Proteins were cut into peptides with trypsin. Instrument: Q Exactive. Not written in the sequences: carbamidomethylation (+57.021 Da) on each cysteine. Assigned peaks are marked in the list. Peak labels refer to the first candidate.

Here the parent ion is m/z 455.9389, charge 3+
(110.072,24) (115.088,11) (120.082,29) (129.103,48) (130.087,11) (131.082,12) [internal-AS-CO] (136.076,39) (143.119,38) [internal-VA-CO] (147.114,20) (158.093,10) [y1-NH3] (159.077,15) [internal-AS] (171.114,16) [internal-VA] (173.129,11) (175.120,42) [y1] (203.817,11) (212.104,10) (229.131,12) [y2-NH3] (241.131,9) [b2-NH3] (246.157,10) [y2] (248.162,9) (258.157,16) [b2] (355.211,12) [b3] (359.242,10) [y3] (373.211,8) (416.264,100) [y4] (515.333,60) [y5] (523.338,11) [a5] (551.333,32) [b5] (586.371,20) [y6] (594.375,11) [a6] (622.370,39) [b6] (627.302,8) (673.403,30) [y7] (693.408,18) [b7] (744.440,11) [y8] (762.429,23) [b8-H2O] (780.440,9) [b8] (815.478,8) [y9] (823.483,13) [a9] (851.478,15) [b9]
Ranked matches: {"TRPPVAASAVGLAR": 0.99}
PTMs: none
Elemental formula: C59H104N20O17
Monoisotopic mass: 1364.7888 Da
Mass error: +4.4 ppm
Matched intensity: 72%
Cleavages seen: 11 of 13
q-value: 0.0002
Measured neutral mass: 1364.795 Da
Residues whose order the peaks leave open: T1-R2, P4-V5